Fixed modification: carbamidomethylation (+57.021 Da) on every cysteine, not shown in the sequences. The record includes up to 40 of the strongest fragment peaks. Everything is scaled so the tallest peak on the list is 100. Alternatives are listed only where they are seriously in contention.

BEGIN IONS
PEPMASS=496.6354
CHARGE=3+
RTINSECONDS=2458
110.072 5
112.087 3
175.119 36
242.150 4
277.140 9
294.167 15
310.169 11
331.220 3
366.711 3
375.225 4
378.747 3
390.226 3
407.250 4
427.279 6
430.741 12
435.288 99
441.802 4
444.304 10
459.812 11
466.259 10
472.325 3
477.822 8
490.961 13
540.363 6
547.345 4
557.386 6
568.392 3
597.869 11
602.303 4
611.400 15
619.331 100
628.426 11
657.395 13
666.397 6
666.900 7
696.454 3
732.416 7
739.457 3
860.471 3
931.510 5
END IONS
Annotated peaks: y1 at 175.12 | y2 at 331.22 | y3 at 444.30 | y4 at 557.39 | y5 at 628.43 | y6++ at 378.75 | y7++ at 435.29 | y10++ at 597.87 | b2 at 294.17 | b3 at 407.25 | b5 at 619.33 | b5++ at 310.17 | b6 at 732.42 | b6++ at 366.71 | b7 at 860.47 | b7++ at 430.74 | b8 at 931.51 | b8++ at 466.26 | b11++ at 657.40 | y3-NH3 at 427.28 | y4-NH3 at 540.36 | y5-NH3 at 611.40 | y6-NH3 at 739.46 | b2-NH3 at 277.14 | b3-NH3 at 390.23 | b5-NH3 at 602.30 | precursor-NH3+++ at 490.96 | internal-LQ at 242.15 | imm H at 110.07 | imm R-NH3 at 112.09
Suggested sequence: HRLPDLQAILRR, 99%
Backbone bonds with an ion: 9 of 11
Species: Homo sapiens
Residues the ladder does not order: H1-R2, P4-D5

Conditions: Species: Homo sapiens. Cleavage enzyme: trypsin. Fragmentation mode: HCD.